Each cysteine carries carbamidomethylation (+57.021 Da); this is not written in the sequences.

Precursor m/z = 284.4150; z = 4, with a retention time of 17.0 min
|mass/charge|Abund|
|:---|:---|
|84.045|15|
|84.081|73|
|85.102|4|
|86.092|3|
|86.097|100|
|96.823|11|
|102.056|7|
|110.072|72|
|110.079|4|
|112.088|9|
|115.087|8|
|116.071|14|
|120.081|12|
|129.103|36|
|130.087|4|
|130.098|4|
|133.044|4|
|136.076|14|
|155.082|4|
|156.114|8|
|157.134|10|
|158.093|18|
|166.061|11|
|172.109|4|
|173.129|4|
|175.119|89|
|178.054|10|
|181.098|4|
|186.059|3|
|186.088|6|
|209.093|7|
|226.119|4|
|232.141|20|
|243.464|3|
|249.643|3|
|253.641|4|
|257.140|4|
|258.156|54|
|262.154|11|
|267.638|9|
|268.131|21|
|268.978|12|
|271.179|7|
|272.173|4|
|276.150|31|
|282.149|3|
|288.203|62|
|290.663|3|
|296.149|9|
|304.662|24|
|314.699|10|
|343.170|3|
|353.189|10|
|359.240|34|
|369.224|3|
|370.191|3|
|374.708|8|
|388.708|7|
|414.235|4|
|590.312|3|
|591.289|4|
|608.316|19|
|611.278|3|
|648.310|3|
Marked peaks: L/I immonium (86.097), y1+ (175.119), K-NH3 immonium (84.081), H immonium (110.072), y2+ (288.203), y3+ (359.240), b5++ (276.150), b6++ (304.662), b6+ (608.316), y1-NH3+ (158.093), E-H2O immonium (84.045), b7++ (353.189), b6-NH3++ (296.149), b5-NH3++ (267.638), R-NH3 immonium (112.088), b8++ (388.708), E immonium (102.056), y2-NH3+ (271.179), b4+ (414.235), GP internal (155.082), GPA internal (226.119), b6-NH3+ (591.289)
Rank 1: KGVEHGPAAIR (prob. 0.99)
Molecular formula: C49H83N17O14; Monoisotopic mass: 1133.6305 Da; Precursor mass error: +0.3 ppm; Share of listed intensity explained: 63%; Bond coverage: 7 of 10; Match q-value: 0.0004; Neutral mass: 1133.631 Da; Residues the ladder does not order: K1-E4

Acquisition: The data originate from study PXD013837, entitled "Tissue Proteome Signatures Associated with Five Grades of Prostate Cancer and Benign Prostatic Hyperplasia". The sample was obtained from Homo sapiens. Sample details: material: prostate tissue; clinical group: benign prostatic hyperplasia. The protease used was trypsin. The instrument in this experiment was Q Exactive; ions were fragmented by HCD.